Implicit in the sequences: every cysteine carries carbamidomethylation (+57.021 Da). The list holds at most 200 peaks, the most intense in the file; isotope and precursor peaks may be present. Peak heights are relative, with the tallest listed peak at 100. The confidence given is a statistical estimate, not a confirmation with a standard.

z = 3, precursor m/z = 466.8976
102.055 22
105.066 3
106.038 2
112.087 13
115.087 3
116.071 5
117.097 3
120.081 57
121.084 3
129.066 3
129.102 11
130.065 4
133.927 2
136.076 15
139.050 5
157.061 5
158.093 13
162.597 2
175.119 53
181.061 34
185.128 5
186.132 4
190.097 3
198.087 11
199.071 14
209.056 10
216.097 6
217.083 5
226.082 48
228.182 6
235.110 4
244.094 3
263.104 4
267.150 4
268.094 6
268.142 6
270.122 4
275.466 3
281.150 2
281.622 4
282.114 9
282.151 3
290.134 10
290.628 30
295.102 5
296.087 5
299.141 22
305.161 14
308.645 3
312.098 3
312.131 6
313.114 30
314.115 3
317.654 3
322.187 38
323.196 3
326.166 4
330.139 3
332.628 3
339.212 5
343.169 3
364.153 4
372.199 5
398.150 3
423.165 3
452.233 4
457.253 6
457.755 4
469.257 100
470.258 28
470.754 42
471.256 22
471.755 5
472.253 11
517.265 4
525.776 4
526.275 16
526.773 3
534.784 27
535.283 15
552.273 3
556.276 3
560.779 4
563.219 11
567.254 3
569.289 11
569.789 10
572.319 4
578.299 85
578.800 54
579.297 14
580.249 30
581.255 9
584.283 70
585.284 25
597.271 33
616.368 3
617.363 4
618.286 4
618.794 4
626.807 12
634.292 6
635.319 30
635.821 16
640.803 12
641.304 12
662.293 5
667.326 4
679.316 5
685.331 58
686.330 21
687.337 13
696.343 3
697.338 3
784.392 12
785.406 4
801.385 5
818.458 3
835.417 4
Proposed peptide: ENSQRVTDFFR
How sure: confident, 99%
Alternative assignments: none close
Modified residues: none
Molecular formula: C60H91N19O20
Theoretical neutral mass: 1397.6688 Da
Matched intensity: 73%
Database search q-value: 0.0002
Precursor neutral mass: 1397.671 Da
Ions assigned: 102.055 a1, 112.087 immonium R-NH3, 120.081 immonium F, 121.084 immonium F M+1, 158.093 y1-NH3, 175.119 y1, 199.071 int TD-H2O, 216.097 a2, 217.083 int TD, 226.082 b2-H2O, 235.110 int DF-CO, 244.094 b2, 263.104 int DF, 299.141 b5-H2O 2+, 305.161 y2-NH3, 312.131 int NSQ-H2O, 313.114 b3-H2O, 314.115 b3-H2O M+1, 322.187 y2, 330.139 int NSQ, 343.169 y5 2+, 364.153 int TDF, 372.199 int SQR, 452.233 y3-NH3, 469.257 y3, 470.258 y3 M+1, 470.754 y7 2+, 471.256 y7 2+ M+1, 471.755 y7 2+ M+2, 472.253 int RVTD, 525.776 y8-H2O 2+, 526.275 y8-NH3 2+, 526.773 y8-NH3 2+ M+1, 534.784 y8 2+, 535.283 y8 2+ M+1, 567.254 y4-NH3, 569.289 y9-H2O 2+, 569.789 y9-H2O 2+ M+1, 578.299 y9 2+, 578.800 y9 2+ M+1, 579.297 y9 2+ M+2, 584.283 y4, 585.284 y4 M+1, 597.271 b5-H2O, 626.807 y10-NH3 2+, 635.319 y10 2+, 635.821 y10 2+ M+1, 667.326 y5-H2O, 685.331 y5, 686.330 y5 M+1, 687.337 y5 M+2, 696.343 b6-H2O, 784.392 y6

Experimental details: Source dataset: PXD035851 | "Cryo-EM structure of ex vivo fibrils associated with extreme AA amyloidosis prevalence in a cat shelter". Organism: Felis catus. Recorded for this sample: strain: domestic short hair; material: kidney; health: AA amyloidosis with renal failure; setting: animal shelter. Protease: trypsin. Precursors were fragmented using HCD; instrument: Q Exactive.